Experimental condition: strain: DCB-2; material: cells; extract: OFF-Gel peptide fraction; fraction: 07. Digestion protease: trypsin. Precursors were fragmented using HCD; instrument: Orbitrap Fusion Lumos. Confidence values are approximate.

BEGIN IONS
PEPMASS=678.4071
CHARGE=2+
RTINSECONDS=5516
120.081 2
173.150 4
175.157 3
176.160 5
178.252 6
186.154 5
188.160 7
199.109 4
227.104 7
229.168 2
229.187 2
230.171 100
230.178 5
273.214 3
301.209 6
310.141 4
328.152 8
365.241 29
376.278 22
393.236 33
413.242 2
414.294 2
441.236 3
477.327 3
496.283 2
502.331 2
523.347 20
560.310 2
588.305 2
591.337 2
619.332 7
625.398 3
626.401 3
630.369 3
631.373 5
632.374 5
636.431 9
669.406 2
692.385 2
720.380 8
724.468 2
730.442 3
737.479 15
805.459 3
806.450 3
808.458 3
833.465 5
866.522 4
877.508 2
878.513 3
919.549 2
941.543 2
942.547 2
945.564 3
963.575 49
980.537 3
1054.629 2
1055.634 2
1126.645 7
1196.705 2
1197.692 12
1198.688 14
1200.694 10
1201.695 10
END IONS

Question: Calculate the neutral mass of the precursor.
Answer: 1354.800 Da, obtained as 2 × (m/z − 1.00728).

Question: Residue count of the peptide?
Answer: Its length is 7 residues.

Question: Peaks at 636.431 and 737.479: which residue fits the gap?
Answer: A residue mass of 101.048, that of threonine (T), matches the observed gap of 101.048.

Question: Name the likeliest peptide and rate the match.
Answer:
- (tmt)-YPETLFK(tmt) (prob. 0.99)

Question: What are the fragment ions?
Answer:
120.081,imm. F
199.109,PE-CO internal
227.104,PE internal
230.171,tag ion
310.141,PET-H2O internal
328.152,PET internal
365.241,a_1
376.278,y_1
393.236,b_1
441.236,PETL internal
523.347,y_2
588.305,PETLF internal
591.337,a_3
619.332,b_3
636.431,y_3
669.406,precursor-H2O^2
692.385,a_4
720.380,b_4
737.479,y_4
833.465,b_5
866.522,y_5
945.564,y_6-H2O
963.575,y_6
980.537,b_6

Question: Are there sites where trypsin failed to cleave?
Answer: Missed cleavages: none.

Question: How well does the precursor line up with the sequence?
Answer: Error in ppm: +6.9 (calculated m/z 678.4024).

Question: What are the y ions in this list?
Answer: y1, y2, y3, y4, y5 and y6.

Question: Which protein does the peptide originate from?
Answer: UPF0182 protein DSY1630 (DSY1630, Q24X23), residues 656 to 662.